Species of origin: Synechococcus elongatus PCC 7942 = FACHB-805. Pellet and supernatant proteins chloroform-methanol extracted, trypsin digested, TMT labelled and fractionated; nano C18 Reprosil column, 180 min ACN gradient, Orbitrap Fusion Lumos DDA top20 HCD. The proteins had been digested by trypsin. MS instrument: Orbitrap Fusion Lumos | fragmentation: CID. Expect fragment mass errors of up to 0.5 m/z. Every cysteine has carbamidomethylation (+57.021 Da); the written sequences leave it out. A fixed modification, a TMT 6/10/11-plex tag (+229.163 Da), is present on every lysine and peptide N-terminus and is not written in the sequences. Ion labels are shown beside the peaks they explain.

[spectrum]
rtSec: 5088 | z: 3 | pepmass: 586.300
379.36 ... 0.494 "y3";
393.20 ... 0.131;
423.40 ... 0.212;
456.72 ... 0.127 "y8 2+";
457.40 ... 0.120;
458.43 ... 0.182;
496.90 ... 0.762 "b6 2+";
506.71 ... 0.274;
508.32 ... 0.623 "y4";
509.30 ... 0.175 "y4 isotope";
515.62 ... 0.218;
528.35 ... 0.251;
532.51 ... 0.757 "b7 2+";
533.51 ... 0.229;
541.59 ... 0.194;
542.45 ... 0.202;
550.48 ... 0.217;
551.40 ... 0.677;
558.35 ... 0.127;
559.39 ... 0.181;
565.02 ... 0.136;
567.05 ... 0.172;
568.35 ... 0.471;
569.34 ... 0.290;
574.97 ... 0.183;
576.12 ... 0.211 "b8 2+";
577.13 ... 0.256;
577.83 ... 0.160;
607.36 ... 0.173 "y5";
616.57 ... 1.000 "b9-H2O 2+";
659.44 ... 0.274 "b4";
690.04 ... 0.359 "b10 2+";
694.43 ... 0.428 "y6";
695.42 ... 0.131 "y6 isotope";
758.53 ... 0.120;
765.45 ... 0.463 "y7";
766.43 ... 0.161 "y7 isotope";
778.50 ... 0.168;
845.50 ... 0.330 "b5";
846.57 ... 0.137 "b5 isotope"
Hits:
#1 ATEQWFASVEGFR (99%)
Intensity explained: 56%; Bond coverage: 7 of 12; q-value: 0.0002; Measured neutral mass: 1755.878 Da; Order taken from the database: A1-Q4, G11-R13